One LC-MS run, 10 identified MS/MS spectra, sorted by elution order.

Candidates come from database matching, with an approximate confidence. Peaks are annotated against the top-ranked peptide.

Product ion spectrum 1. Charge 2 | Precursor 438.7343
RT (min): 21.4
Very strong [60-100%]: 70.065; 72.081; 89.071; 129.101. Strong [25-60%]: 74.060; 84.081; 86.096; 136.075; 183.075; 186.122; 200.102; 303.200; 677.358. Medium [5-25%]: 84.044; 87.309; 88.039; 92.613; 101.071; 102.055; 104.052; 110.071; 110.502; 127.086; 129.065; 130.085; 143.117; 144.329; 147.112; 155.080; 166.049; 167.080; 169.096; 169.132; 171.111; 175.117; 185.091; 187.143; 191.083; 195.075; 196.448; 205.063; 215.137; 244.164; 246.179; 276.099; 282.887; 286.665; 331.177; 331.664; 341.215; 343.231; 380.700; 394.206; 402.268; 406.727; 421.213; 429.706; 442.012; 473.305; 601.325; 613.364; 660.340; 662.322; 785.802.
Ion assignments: 246.179 (y2 +KV), 303.200 (y3 +G), 402.268 (y4 +V), 473.305 (y5 +A), 677.358 (y7 +GM[+15.9949]), 200.102 (b2 +AQ), 613.364 (y7-CH4SO), 183.075 (b2-NH3), 276.099 (int. GM[+15.9949]A), 72.081 (immonium V), 84.044 (immonium Q-NH3), 84.081 (immonium K-NH3), 101.071 (immonium Q), 104.052 (immonium M)
Possible sequences:
1. AQGM[+15.9949]AVGKV | 0.99
Precursor error: +0.6 ppm
Residues whose order the peaks leave open: A1-Q2, G3-M4, K8-V9

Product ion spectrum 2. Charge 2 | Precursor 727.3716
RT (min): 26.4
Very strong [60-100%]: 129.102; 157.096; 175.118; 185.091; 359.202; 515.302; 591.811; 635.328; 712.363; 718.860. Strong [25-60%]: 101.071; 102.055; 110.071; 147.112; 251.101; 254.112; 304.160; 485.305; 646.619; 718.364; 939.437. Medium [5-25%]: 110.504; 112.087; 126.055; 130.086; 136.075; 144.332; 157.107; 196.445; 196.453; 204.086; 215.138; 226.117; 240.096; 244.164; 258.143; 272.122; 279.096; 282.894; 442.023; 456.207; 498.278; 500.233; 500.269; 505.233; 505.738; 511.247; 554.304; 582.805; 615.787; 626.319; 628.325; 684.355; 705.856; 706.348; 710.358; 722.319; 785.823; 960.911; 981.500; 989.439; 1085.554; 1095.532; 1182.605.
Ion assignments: 175.118 (y1 +R), 359.202 (y3 +PS), 515.302 (y4 +R), 1085.554 (y10), 1182.605 (y11 +P), 591.811 (y11(2+)), 635.328 (y12(2+) +S), 185.091 (b2 +SP), 272.122 (b3 +S), 456.207 (b5 +PS), 939.437 (b10), 1095.532 (b11 +R), 157.107 (y1-H2O), 498.278 (y4-NH3), 981.500 (y9-NH3), 582.805 (y11-H2O(2+)), 626.319 (y12-H2O(2+)), 254.112 (b3-H2O), 157.096 (a2), 718.364 (prec-H2O(2+)), 718.860 (prec-NH3(2+)), 112.087 (immonium R-NH3)
Possible sequences:
1. SPSPSPTGLDRPSR | 0.99
Precursor error: -2.4 ppm
Residues whose order the peaks leave open: S1-P2, P6-D10, P12-S13

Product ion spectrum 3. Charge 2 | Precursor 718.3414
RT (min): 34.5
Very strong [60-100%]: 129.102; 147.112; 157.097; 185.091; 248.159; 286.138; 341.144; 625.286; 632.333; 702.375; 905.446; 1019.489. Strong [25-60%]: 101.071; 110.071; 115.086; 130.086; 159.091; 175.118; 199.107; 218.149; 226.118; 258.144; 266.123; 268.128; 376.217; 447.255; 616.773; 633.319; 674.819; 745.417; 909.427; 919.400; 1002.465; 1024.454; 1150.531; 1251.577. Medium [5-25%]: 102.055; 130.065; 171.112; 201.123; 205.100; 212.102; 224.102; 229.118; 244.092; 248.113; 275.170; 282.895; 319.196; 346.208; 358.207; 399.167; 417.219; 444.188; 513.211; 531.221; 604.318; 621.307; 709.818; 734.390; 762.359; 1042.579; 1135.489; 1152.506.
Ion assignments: 147.112 (y1 +K), 248.159 (y2 +T), 376.217 (y3 +Q), 447.255 (y4 +A), 632.333 (y6 +GQ), 745.417 (y7 +L), 905.446 (y8 +C[+57.0215]), 1019.489 (y9 +N), 1150.531 (y10 +M), 1251.577 (y11 +T), 674.819 (y12(2+) +P), 185.091 (b2 +SP), 286.138 (b3 +T), 531.221 (b5 +MN), 129.102 (y1-H2O), 130.086 (y1-NH3), 358.207 (y3-H2O), 1002.465 (y9-NH3), 268.128 (b3-H2O), 399.167 (b4-H2O), 513.211 (b5-H2O), 157.097 (a2), 258.144 (a3), 709.818 (prec-NH3(2+)), 171.112 (int. LG), 199.107 (int. PT), 444.188 (int. PTMN), 101.071 (immonium Q)
Possible sequences:
1. SPTMNC[+57.0215]LGQAQTK | 0.90
Precursor error: +6.1 ppm
Residues whose order the peaks leave open: G8-Q9
Likely interfering peptide: GAHQNIIPASTGAAK, 2+, precursor 718.39. Ions: 218.149 (y2), 266.123 (b3), 346.208 (y4), 621.307 (b6), 702.375 (y8), 734.390 (b7), 1042.579 (y11)

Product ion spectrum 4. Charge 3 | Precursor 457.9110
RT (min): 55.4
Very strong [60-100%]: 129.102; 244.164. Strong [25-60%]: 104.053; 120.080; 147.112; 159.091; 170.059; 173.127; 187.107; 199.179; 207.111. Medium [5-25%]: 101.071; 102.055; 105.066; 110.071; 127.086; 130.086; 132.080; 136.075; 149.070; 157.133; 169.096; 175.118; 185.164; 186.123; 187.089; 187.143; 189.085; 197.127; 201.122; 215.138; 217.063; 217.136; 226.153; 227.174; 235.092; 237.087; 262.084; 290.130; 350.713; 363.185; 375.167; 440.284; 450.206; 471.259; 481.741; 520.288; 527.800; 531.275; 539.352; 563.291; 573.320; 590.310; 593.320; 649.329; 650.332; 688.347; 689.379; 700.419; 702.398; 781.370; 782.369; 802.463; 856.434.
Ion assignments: 147.112 (y1 +K), 244.164 (y2 +P), 471.259 (y9(2+)), 527.800 (y10(2+) +I), 593.320 (y11(2+) +M), 129.102 (y1-H2O), 130.086 (y1-NH3), 226.153 (y2-H2O), 290.130 (a2), 101.071 (immonium Q), 104.053 (immonium M), 159.091 (immonium W)
Possible sequences:
1. WMIAGRPSQTPK | 0.90
Precursor error: -1.3 ppm
Residues whose order the peaks leave open: A4-T10

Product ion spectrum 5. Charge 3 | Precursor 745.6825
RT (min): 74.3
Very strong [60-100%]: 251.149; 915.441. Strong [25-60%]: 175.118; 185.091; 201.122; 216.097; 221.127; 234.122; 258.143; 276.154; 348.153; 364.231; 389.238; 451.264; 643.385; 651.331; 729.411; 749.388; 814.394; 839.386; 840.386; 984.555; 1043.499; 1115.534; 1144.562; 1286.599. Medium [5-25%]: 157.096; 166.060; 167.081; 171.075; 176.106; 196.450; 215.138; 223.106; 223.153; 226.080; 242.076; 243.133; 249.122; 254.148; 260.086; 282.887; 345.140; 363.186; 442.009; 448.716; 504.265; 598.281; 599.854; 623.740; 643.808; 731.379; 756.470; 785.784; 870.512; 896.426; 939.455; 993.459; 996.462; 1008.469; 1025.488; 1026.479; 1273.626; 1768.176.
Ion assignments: 276.154 (y2 +EK), 389.238 (y3 +L), 996.462 (y8), 251.149 (b2 +LH), 364.231 (b3 +I), 451.264 (b4 +S), 749.388 (b7 +PSN), 896.426 (b8 +M[+15.9949]), 448.716 (b8(2+)), 258.143 (y2-H2O), 731.379 (b7-H2O), 223.153 (a2)
Possible sequences:
1. LHISPSNM[+15.9949]TNQNTNDYLEK | 0.90
Precursor error: -0.8 ppm
Residues whose order the peaks leave open: L1-H2, P5-N7, T9-Q11, N12-Y16, E18-K19
Likely interfering peptide: GSDSTQTYFDIEK, 2+, precursor 745.84. Ions: 260.086 (b3), 504.265 (y4), 651.331 (y5), 814.394 (y6), 915.441 (y7), 1043.499 (y8)

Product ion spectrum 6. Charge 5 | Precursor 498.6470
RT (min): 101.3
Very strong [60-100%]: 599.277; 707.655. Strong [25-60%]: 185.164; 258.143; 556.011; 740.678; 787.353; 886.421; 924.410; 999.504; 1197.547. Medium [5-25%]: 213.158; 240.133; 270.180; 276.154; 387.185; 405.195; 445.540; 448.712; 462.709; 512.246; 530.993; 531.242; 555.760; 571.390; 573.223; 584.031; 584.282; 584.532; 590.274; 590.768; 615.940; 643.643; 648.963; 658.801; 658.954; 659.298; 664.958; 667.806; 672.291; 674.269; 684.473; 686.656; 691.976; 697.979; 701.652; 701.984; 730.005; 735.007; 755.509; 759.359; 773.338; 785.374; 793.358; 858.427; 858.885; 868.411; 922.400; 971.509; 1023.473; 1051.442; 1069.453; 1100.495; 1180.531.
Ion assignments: 276.154 (y2 +EK), 405.195 (y3 +E), 1100.495 (y8), 1197.547 (y9 +P), 599.277 (y9(2+)), 667.806 (y10(2+) +H), 445.540 (y10(3+)), 707.655 (y17(3+)), 740.678 (y18(3+) +V), 270.180 (b3 +GVL), 258.143 (y2-H2O), 387.185 (y3-H2O), 590.274 (y9-H2O(2+)), 590.768 (y9-NH3(2+)), 658.801 (y10-H2O(2+)), 659.298 (y10-NH3(2+)), 1023.473 (y16-H2O(2+)), 185.164 (int. VL-CO), 213.158 (int. VL), 793.358 (int. PNYRFD)
Possible sequences:
1. GVLVGERDDTIHPNYRFDEEK | 0.90
Precursor error: +0.1 ppm
Residues whose order the peaks leave open: G1-L3, G5-I11, N14-D18, E20-K21

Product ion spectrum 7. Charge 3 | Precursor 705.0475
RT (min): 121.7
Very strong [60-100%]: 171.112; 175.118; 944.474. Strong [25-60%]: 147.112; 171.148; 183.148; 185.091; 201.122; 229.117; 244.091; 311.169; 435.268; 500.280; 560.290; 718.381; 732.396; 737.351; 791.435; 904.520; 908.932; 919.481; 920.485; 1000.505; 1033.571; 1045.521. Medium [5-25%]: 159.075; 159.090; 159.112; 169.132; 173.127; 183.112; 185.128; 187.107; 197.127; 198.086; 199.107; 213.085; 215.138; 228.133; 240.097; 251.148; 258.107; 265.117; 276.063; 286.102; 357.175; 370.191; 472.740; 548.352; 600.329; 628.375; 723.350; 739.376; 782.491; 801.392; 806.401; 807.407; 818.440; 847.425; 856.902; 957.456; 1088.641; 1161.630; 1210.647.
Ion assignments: 175.118 (y1 +R), 732.396 (y6), 847.425 (y7 +D), 944.474 (y8 +P), 472.740 (y8(2+)), 1045.521 (y9 +T), 171.148 (a2)
Possible sequences:
1. VVPTPVNFTITPDTLQNTR | 0.90
Precursor error: -0.4 ppm
Residues whose order the peaks leave open: V1-I10, T14-T18

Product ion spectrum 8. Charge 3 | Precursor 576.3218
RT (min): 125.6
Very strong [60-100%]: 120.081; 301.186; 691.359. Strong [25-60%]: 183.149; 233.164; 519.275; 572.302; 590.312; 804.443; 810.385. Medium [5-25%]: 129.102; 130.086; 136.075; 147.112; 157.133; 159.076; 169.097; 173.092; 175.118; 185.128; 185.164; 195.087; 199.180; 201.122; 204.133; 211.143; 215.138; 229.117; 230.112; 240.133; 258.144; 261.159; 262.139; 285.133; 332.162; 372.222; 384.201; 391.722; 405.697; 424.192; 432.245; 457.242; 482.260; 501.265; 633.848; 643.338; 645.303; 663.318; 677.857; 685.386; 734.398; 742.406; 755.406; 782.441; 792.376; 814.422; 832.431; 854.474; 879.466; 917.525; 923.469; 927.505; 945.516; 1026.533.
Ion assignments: 147.112 (y1 +K), 204.133 (y2 +G), 301.186 (y3 +P), 372.222 (y4 +A), 501.265 (y5 +E), 572.302 (y6 +A), 685.386 (y7 +I), 782.441 (y8 +P), 391.722 (y8(2+)), 261.159 (b2 +LF), 832.431 (b7), 945.516 (b8 +L), 129.102 (y1-H2O), 130.086 (y1-NH3), 814.422 (b7-H2O), 927.505 (b8-H2O), 233.164 (a2), 804.443 (a7), 917.525 (a8), 384.201 (int. VFH), 482.260 (int. PIAEA), 120.081 (immonium F)
Possible sequences:
1. LFVFHTSLPIAEAPGK | 0.99
Precursor error: -1.1 ppm
Residues whose order the peaks leave open: L1-F2, V3-S7

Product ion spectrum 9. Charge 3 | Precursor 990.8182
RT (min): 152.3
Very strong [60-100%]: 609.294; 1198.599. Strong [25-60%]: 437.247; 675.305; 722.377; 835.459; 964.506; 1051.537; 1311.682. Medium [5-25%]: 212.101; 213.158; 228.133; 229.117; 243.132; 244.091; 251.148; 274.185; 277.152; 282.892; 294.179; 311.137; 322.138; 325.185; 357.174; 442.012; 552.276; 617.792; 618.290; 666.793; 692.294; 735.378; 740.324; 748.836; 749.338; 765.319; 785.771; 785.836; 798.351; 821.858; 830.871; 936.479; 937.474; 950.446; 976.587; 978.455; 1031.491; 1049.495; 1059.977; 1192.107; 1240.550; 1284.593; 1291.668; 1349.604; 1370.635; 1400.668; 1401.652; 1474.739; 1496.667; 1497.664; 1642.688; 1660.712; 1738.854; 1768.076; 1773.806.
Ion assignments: 274.185 (y2 +VR), 437.247 (y3 +Y), 552.276 (y4 +D), 609.294 (y5 +G), 722.377 (y6 +L), 835.459 (y7 +L), 964.506 (y8 +E), 1051.537 (y9 +S), 1198.599 (y10 +F), 1311.682 (y11 +L), 1474.739 (y12 +Y), 229.117 (b2 +ID), 357.174 (b3 +Q), 735.378 (b6 +LHQ), 978.455 (b8 +DQ), 1049.495 (b9 +A), 617.792 (b11(2+) +NA), 1349.604 (b12 +D), 675.305 (b12(2+)), 1496.667 (b13 +F), 748.836 (b13(2+)), 1031.491 (b9-H2O), 666.793 (b12-NH3(2+)), 740.324 (b13-NH3(2+)), 1642.688 (b14-NH3), 821.858 (b14-NH3(2+)), 1059.977 (b18-NH3(2+)), 243.132 (int. EL), 244.091 (int. DQ), 251.148 (int. LH), 277.152 (int. YL), 311.137 (int. FY), 618.290 (b11(2+) 13C), 749.338 (b13(2+) 13C), 1497.664 (b13 13C)
Possible sequences:
1. IDQLHQDQANADFYLFSELLGDYVR | 0.99
Precursor error: +4.4 ppm
Residues whose order the peaks leave open: I1-D2, L4-Q6, D7-Q8, N10-A11, V24-R25

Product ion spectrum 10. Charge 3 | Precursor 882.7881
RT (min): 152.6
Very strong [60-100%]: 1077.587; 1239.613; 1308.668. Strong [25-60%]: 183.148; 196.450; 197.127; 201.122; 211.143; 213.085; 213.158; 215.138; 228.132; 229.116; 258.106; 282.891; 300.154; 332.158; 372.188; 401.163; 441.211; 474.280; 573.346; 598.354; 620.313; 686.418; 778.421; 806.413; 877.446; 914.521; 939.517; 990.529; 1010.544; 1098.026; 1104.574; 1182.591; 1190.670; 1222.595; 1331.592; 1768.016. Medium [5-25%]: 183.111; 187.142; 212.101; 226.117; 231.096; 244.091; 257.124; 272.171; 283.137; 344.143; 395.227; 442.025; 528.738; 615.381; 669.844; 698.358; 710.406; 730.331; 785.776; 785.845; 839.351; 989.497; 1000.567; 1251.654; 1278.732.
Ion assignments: 474.280 (y3 +LWR), 573.346 (y4 +V), 710.406 (y5 +H), 939.517 (y7 +TQ), 1010.544 (y8 +A), 1182.591 (y10 +GD), 1239.613 (y11 +G), 620.313 (y11(2+)), 669.844 (y12(2+) +V), 698.358 (y13(2+) +G), 989.497 (y18(2+)), 372.188 (b3 +[-17.0265]-QLF), 806.413 (b7), 877.446 (b8 +A), 990.529 (b9 +L), 1104.574 (b10 +N), 1251.654 (b11 +F), 1308.668 (b12 +G), 1222.595 (y11-NH3), 441.211 (b4-H2O), 197.127 (a2), 778.421 (a7), 244.091 (int. GDA), 332.158 (int. FSP)
Possible sequences:
1. [-17.0265]-QLFSPLHALNFGVGGDATQHVLWR | 0.99
Precursor error: -3.0 ppm
Residues whose order the peaks leave open: Q1-F3, S4-L6, G15-D16, T18-Q19, L22-R24

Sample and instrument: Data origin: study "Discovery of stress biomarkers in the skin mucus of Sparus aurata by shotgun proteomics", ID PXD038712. Organism: Sparus aurata. Recorded for this sample: material: skin mucus; treatment: hypoxia. Protein digestion was performed with trypsin. Measured on Q Exactive.